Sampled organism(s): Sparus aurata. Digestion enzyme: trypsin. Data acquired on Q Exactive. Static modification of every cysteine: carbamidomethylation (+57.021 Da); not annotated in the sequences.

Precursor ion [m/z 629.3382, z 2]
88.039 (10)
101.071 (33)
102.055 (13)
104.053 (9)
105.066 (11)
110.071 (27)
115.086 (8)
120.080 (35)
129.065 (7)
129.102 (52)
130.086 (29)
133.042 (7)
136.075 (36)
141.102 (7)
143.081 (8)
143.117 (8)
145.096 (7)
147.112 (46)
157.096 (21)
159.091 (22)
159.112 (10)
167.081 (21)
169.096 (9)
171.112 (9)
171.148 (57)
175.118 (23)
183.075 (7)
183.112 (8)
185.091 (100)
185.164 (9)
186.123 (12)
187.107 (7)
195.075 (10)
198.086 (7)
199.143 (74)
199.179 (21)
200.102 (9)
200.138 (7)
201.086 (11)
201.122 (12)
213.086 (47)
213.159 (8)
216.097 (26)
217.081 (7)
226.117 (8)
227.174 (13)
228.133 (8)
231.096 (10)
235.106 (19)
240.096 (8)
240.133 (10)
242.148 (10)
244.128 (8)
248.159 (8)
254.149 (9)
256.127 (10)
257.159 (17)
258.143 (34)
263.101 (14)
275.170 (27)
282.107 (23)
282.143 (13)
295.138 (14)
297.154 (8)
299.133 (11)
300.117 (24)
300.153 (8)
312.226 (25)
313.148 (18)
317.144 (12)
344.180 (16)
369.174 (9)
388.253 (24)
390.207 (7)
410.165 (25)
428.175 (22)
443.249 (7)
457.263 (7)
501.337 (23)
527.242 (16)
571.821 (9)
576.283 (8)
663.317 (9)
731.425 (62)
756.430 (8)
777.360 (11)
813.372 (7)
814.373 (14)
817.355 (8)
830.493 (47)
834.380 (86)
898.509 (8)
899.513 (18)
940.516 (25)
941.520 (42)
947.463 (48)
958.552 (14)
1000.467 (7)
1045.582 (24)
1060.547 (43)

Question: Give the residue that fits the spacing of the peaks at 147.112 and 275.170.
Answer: The two peaks differ by 128.058; this matches glutamine (Q), residue mass 128.059.

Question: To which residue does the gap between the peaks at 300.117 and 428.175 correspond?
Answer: It works out to 128.058, which fits glutamine (Q) (residue mass 128.059).

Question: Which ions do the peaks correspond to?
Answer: 147.112 y1, 275.170 y2, 388.253 y3, 501.337 y4, 731.425 y6, 830.493 y7, 958.552 y8, 1045.582 y9, 571.821 y10²⁺, 213.086 b2, 300.117 b3, 428.175 b4, 527.242 b5, 129.102 y1-H2O, 130.086 y1-NH3, 257.159 y2-H2O, 258.143 y2-NH3, 941.520 y8-NH3, 195.075 b2-H2O, 282.107 b3-H2O, 410.165 b4-H2O, 88.039 a1, 185.091 a2, 295.138 int. PSQ-H2O, 313.148 int. PSQ, 344.180 int. TEL, 443.249 int. VTEL, 457.263 int. TELL, 101.071 imm(Q), 102.055 imm(E)

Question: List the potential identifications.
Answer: DPSQVTELLQK
Reliability: high